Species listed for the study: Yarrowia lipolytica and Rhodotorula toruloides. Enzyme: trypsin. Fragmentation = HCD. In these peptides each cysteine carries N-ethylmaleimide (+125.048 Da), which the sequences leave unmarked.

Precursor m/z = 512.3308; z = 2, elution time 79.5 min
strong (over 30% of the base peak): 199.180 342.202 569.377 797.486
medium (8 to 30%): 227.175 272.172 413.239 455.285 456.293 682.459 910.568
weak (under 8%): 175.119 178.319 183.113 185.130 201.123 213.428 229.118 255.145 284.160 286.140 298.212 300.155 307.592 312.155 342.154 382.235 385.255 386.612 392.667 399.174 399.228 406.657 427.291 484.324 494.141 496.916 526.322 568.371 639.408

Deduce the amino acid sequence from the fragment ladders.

Precursor: m/z 512.3308; charge: 2+; neutral mass: 1022.647 Da.

From a start of water plus a proton (19.018), the y ions read from the C-terminal end:
y1 175.119: +156.101 = R
y2 272.172: +97.053 = P
y3 385.255: +113.083 = L/I
y4 456.293: +71.038 = A
y5 569.377: +113.084 = L/I
y6 682.459: +113.082 = L/I
y7 797.486: +115.027 = D
y8 910.568: +113.082 = L/I
Gap from the last y ion to MH+: 113.09 = L/I

Starting from a proton (1.007), the b series reads from the N-terminus:
b2 227.175: +226.168 = maybe L/I + L/I
b3 342.202: +115.027 = D
b4 455.285: +113.083 = L/I
b5 568.371: +113.086 = L/I
b6 639.408: +71.037 = A
Whole peptide (MH+, less water) minus the last b ion: 366.24 = residues not identified by this step

The matched peptide reads IIDILAIPR and has a calculated mass of 1022.649 Da. The steps do not tell L from I, so the letters chosen there are not shown by the ladders.

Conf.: confident, 99%
Annotation:
y1: 175.12
internal LA: 185.13
a2: 199.18
internal ID-CO: 201.12
b2: 227.18
internal ID: 229.12
y2-NH3: 255.15
y2: 272.17
internal ILA: 298.21
b3: 342.20
y3: 385.26
internal DILA: 413.24
a4: 427.29
b4: 455.29
y4: 456.29
b5: 568.37
y5: 569.38
b6: 639.41
y6: 682.46
y7: 797.49
y8: 910.57